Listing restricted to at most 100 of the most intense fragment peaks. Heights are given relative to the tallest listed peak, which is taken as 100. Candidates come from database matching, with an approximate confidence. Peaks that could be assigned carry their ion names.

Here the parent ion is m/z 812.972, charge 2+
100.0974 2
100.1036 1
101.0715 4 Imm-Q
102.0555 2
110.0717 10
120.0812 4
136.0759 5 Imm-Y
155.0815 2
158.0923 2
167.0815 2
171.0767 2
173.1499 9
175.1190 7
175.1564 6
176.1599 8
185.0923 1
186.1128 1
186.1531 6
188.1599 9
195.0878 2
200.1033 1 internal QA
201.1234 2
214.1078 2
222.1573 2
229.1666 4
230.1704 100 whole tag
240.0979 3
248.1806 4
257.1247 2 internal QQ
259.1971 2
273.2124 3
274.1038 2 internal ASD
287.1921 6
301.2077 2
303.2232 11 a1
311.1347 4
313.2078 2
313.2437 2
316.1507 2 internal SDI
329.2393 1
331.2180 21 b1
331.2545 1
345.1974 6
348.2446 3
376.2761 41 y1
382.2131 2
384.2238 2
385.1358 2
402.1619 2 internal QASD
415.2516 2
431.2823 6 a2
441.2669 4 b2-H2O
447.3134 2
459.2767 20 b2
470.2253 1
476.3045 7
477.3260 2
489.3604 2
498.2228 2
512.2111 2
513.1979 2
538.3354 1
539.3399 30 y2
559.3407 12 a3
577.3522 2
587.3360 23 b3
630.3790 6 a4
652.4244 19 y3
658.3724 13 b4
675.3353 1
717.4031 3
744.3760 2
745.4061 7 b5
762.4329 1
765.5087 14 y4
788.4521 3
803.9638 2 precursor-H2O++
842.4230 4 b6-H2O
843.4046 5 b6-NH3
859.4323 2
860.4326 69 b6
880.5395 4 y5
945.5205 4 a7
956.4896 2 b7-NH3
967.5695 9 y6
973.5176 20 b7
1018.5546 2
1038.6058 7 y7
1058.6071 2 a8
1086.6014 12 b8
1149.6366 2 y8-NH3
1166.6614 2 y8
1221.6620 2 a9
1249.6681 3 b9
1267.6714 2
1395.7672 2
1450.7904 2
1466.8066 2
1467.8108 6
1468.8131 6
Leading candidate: (+229.16)-TQQASDILYK(+229.16)
Probability correct: 0.99
Chemical formula: C67[13C]8H123N15[15N]2O22 | Calculated mass: 1623.9238 Da | Matched intensity: 72% | Backbone bonds with an ion: 9 of 9 | From protein: Nebulin (Neb, A0A571BF58) | Residues: 1248-1257 | Species: Mus musculus | Observed mass: 1623.929 Da | Peptide ends: one end was not made by the enzyme | Order not shown by the fragments: none

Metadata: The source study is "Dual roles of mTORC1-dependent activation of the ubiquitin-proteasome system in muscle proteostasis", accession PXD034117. The sample analysed here came from Mus musculus. The sample: material: skeletal muscle. Protease used: trypsin. MS instrument: Q Exactive HF.